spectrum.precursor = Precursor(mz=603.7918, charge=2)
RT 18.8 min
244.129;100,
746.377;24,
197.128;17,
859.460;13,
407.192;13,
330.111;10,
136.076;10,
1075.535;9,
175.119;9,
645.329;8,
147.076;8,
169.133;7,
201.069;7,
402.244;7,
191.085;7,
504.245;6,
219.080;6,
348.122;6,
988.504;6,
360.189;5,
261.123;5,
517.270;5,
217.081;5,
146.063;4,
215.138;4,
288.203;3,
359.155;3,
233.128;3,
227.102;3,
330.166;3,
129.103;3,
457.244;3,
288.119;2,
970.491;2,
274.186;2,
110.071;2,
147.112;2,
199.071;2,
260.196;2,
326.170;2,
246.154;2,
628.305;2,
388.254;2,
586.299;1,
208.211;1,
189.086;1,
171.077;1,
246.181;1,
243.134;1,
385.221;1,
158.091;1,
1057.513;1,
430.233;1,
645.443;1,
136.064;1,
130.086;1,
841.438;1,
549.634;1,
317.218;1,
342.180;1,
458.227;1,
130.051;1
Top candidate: MSELTQDQVR
Confidence: 99%
Modified residues: none; Formula: C48H83N15O19S; Calculated mass: 1205.5710 Da; Share of listed intensity explained: 35%; Bonds covered: 9 of 9; Peptide ends: one end was not made by the enzyme; Order not shown by the fragments: none
Fragment assignments: 158.091 (y1-NH3) | 175.119 (y1) | 191.085 (a2) | 201.069 (b2-H2O) | 219.080 (b2) | 274.186 (y2) | 330.111 (b3-H2O) | 330.166 (SEL internal) | 348.122 (b3) | 385.221 (y3-NH3) | 402.244 (y3) | 430.233 (y7^2) | 517.270 (y4) | 628.305 (y5-NH3) | 645.329 (y5) | 746.377 (y6) | 859.460 (y7) | 970.491 (y8-H2O) | 988.504 (y8) | 1075.535 (y9)

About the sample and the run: The digesting enzyme was trypsin. MS instrument: Q Exactive | fragmentation: HCD.